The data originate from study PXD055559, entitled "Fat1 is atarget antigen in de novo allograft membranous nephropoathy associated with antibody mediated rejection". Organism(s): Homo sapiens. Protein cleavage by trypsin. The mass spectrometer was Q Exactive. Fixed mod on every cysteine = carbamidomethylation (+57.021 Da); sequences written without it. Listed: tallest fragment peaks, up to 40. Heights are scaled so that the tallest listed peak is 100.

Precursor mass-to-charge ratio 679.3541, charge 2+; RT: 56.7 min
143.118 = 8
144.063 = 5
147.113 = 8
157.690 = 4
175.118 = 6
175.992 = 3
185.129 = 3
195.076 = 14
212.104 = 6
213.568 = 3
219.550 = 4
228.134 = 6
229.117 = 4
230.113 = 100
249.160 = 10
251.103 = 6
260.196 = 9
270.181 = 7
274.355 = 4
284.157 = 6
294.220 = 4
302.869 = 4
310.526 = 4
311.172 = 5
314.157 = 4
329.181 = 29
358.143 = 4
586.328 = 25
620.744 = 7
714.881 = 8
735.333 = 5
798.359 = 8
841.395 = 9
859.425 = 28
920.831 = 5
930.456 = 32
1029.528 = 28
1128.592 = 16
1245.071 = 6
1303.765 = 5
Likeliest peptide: TQVVAGTN[+0.9840]YYIK (98%)
Mods: deamidation on N8
Chemical formula: C62H96N14O20
Theoretical neutral mass: 1356.6925 Da
Precursor error: +0.8 ppm
Backbone bonds with an ion: 7 of 11
Species: Homo sapiens
Ions assigned: b2+ = 230.113, y8+ = 930.456, b3+ = 329.181, y7+ = 859.425, y9+ = 1029.528, y4+ = 586.328, y10+ = 1128.592, y2+ = 260.196, y1+ = 147.113, int(VVA) = 270.181, int(QV) = 228.134, b2-H2O+ = 212.104, b3-H2O+ = 311.172